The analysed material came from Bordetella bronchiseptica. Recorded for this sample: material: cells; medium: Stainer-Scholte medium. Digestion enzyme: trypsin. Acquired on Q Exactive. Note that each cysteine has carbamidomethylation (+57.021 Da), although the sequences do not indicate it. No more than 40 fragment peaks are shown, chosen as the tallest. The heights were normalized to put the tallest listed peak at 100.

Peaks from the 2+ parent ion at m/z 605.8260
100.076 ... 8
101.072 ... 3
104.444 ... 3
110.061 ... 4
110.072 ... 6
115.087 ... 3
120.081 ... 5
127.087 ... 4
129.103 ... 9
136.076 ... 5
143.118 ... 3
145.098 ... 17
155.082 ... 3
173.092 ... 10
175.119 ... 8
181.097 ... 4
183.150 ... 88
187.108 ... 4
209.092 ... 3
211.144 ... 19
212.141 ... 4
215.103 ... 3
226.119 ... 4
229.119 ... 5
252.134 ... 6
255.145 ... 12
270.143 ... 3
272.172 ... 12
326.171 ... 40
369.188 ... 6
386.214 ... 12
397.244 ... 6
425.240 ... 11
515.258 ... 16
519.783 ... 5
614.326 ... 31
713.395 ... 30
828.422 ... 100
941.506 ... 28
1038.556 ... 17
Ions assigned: y1 175.119, y2 272.172, y3 386.214, y4 515.258, y5 614.326, y6 713.395, y7 828.422, y8 941.506, y9 1038.556, y9^2 519.783, b2 173.092, b3 270.143, y2-17 255.145, y3-17 369.188, b2-18 155.082, b3-18 252.134, a2 145.098, int. PI-28 183.150, int. DV-28 187.108, int. PI 211.144, int. DV 215.103, int. ID 229.119, int. PID 326.171, int. PIDV 425.240
Ranked matches:
1. ATPIDVVENPR (99%)
Chemical formula: C52H87N15O18; Theoretical neutral mass: 1209.6354 Da; Precursor error: +1.7 ppm; Intensity explained: 87%; Species: Bordetella bronchiseptica